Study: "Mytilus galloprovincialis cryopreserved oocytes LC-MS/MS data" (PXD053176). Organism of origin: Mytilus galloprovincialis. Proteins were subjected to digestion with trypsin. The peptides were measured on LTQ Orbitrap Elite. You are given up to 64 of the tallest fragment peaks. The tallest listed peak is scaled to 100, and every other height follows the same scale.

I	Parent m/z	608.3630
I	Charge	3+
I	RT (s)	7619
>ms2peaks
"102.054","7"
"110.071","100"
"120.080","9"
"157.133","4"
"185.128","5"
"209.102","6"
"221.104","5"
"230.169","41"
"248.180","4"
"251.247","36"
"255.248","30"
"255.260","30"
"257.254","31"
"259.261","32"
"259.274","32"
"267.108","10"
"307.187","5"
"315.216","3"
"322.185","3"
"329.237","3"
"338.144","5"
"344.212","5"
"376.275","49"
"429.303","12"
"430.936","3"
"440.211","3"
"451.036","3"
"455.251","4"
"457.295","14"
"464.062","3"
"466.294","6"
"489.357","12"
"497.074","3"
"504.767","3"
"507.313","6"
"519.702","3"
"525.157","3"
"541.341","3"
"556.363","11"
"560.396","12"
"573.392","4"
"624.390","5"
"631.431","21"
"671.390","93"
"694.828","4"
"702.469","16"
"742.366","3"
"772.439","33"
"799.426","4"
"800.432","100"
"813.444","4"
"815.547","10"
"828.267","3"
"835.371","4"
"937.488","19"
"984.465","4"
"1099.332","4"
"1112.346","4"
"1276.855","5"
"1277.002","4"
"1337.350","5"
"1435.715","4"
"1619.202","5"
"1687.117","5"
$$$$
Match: [TMT6plex]-GGLVDEHALAAALK[TMT6plex] (confidence 99%)
Molecular formula: C76[13C]8H141N19[15N]2O23
Share of listed intensity explained: 64%
Bond coverage: 12 of 13
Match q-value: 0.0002
Order taken from the database: G1-G2
Matched peaks: 102.054 [imm(E)] | 110.071 [imm(H)] | 157.133 [int AL-CO] | 185.128 [int AL] | 209.102 [int HA] | 230.169 [tag ion] | 267.108 [int EH] | 322.185 [int HAL] | 338.144 [int EHA] | 344.212 [b2] | 376.275 [y1] | 429.303 [a3] | 457.295 [b3] | 489.357 [y2] | 504.767 [b8^2+] | 556.363 [b4] | 560.396 [y3] | 631.431 [y4] | 671.390 [b5] | 702.469 [y5] | 772.439 [a6] | 800.432 [b6] | 815.547 [y6] | 937.488 [b7]